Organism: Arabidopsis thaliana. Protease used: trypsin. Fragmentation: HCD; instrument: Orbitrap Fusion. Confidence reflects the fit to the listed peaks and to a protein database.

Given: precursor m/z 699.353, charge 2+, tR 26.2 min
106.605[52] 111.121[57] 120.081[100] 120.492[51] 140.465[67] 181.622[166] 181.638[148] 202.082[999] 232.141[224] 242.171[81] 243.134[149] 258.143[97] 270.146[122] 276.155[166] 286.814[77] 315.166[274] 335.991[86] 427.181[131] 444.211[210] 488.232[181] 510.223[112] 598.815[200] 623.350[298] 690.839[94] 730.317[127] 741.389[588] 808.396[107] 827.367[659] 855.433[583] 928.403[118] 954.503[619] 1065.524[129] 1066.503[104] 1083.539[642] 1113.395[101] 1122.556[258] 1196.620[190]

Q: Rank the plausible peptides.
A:
- SNIEVNPRPDEK - 99%

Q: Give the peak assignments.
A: b2 (202.082); int(IE) (243.134); y2-H2O (258.143); y2 (276.155); b3 (315.166); b4-NH3 (427.181); b4 (444.211); y4 (488.232); y10^2 (598.815); parent-NH3^2 (690.839); y6 (741.389); y7 (855.433); y8 (954.503); y9-H2O (1065.524); y9-NH3 (1066.503); y9 (1083.539); b10 (1122.556); y10 (1196.620)

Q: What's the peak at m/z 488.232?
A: That's y4 at m/z 488.232, in other words the last 4 residues (PDEK), charge 1+.

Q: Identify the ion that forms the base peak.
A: What appears at m/z 202.082 is b2, namely the first 2 residues (SN), charge 1+.